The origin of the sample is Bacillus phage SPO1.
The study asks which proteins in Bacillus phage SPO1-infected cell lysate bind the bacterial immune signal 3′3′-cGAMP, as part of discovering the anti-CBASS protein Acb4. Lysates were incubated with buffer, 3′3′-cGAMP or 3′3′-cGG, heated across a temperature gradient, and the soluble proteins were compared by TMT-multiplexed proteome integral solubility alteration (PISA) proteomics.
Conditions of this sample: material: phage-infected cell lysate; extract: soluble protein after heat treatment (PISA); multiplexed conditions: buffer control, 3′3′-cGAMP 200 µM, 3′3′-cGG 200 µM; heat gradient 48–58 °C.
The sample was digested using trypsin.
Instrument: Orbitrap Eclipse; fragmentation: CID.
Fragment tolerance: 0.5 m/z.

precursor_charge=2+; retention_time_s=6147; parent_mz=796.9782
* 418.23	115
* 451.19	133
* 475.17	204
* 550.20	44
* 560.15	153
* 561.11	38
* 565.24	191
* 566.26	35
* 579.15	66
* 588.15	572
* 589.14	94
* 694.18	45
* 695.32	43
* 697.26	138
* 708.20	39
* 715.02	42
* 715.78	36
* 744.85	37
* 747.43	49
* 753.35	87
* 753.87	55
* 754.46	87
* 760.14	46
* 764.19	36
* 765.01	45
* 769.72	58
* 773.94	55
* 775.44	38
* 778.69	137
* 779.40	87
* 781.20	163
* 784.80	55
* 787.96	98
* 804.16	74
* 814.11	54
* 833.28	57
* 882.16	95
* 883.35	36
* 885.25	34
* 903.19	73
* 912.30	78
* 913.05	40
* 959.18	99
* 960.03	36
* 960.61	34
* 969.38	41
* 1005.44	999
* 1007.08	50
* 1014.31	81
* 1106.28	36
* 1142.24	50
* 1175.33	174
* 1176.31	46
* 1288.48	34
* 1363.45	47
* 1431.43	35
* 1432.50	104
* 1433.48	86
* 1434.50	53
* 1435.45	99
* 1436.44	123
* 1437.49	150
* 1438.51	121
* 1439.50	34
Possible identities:
* (tmtpro)-LGIPEAEQK(tmtpro) 0.99
Calculated mass: 1591.9431 Da; Error: -0.8 ppm; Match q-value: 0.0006; Order not fixed by the main ion series: P4-E5
Annotation: 418.23 -> b1; 451.19 -> y1; 475.17 -> b2; 560.15 -> a3 or y7++; 579.15 -> y2; 588.15 -> b3 or y8++; 708.20 -> y3; 779.40 -> y4; 787.96 -> precursor-H2O++; 885.25 -> b6; 1005.44 -> y6; 1014.31 -> b7; 1175.33 -> y8; 1176.31 -> y8 M+1